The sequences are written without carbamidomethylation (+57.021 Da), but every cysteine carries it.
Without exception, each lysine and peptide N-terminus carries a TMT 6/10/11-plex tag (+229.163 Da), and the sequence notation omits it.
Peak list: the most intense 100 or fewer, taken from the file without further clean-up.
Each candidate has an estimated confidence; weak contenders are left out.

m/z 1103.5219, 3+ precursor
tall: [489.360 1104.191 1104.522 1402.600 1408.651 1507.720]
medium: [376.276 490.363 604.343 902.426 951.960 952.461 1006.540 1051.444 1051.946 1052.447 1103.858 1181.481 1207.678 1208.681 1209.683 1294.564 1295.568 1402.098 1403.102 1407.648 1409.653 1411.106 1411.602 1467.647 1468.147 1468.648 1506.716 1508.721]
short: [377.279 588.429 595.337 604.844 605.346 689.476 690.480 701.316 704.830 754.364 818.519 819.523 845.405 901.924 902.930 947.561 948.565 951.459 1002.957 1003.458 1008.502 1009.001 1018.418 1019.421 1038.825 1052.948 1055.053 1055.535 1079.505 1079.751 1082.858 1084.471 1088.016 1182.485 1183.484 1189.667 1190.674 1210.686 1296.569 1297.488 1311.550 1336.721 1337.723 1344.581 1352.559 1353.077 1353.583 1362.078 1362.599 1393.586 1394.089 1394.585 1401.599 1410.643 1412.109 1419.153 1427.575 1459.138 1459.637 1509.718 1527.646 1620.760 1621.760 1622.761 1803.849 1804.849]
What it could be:
1) DNVDDDDYLIVNGT[Phospho]NEPYEETVIK, 0.99
Elemental formula: C135[13C]8H221N30[15N]2O55P
Theoretical neutral mass: 3307.5427 Da
Share of listed intensity explained: 46%
Bonds covered: 14 of 23
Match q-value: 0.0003
Order taken from the database: D1-D7, G13-N15, P17-Y18
Peak annotations: {"376.28": "y1+", "377.28": "y1+ iso1", "489.36": "y2+", "490.36": "y2+ iso1", "588.43": "y3+", "595.34": "y8-H2O++", "604.34": "y8++", "604.84": "y8++ iso1", "605.35": "y8++ iso2", "689.48": "y4+", "690.48": "y4+ iso1", "818.52": "y5+", "819.52": "y5+ iso1", "901.92": "y13++", "947.56": "y6+", "948.57": "y6+ iso1", "951.46": "y14++", "951.96": "y14++ iso1", "952.46": "y14++ iso2", "1018.42": "b7+", "1019.42": "b7+ iso1", "1055.54": "y16-H2O++", "1181.48": "b8+", "1182.49": "b8+ iso1", "1183.48": "b8+ iso2", "1189.67": "y8-H2O+", "1190.67": "y8-H2O+ iso1", "1207.68": "y8+", "1208.68": "y8+ iso1", "1209.68": "y8+ iso2", "1210.69": "y8+ iso3", "1294.56": "b9+", "1295.57": "b9+ iso1", "1296.57": "b9+ iso2", "1336.72": "y9+", "1337.72": "y9+ iso1", "1407.65": "b10+", "1408.65": "b10+ iso1", "1409.65": "b10+ iso2", "1506.72": "b11+", "1507.72": "b11+ iso1", "1508.72": "b11+ iso2", "1509.72": "b11+ iso3", "1620.76": "b12+", "1621.76": "b12+ iso1", "1622.76": "b12+ iso2"}

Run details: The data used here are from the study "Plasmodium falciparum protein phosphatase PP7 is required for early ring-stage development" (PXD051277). Organism of origin: Plasmodium falciparum 3D7. Conditions of this sample: strain: 3D7 DiCre PP7-HA:loxP; material: schizonts (saponin-lysed parasite pellet); medium: RPMI 1640 with Albumax II in human erythrocytes; extract: SMOAC phosphopeptide enrichment, basic reversed-phase fractionation; tmt channels: vehicle (DMSO) vs rapamycin-induced PP7 disruption, 5 each; fraction: fraction 4. The proteins were cleaved with trypsin. The instrument in this experiment was Orbitrap Eclipse; ions were fragmented by CID.